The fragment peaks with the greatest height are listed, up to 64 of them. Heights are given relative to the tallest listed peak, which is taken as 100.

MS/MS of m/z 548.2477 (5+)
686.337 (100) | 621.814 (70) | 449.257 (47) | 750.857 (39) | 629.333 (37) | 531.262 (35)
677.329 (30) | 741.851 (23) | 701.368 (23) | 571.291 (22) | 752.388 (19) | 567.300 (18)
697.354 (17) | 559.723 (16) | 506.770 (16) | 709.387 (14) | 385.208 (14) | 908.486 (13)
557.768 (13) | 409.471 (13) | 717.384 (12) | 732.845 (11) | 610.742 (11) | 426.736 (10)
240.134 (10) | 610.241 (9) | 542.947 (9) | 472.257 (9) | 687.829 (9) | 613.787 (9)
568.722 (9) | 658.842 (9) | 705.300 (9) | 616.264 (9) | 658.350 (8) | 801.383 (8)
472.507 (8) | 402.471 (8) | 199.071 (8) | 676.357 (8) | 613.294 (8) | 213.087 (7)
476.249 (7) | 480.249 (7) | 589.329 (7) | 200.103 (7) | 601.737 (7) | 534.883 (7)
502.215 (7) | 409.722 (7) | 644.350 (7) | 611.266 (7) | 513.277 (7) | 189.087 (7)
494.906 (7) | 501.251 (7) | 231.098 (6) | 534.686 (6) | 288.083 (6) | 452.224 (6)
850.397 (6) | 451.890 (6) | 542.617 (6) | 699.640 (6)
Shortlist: {"QKFNDSEGDDTEETEDYRQFRK": "90%"}
Elemental formula: C114H169N33O46
Intensity explained: 47%
Bond coverage: 7 of 21
Precursor neutral mass: 2736.202 Da
Residues whose order the peaks leave open: Q1-D10, Y17-K22
Peak identities: 686.337 (y10++), 621.814 (y9++), 449.257 (y6++), 750.857 (y11++), 677.329 (y10-H2O++), 741.851 (y11-H2O++), 571.291 (y8++), 559.723 (b10-H2O++), 506.770 (y7++), 610.742 (b11-NH3++), 240.134 (b2-NH3), 610.241 (b11-H2O++), 568.722 (b10++), 801.383 (y12++), 213.087 (int TE-H2O), 501.251 (b4-NH3), 231.098 (int TE), 288.083 (int GDD)

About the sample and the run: Organism(s): Homo sapiens. For digestion, trypsin was used. MS/MS fragmentation: HCD.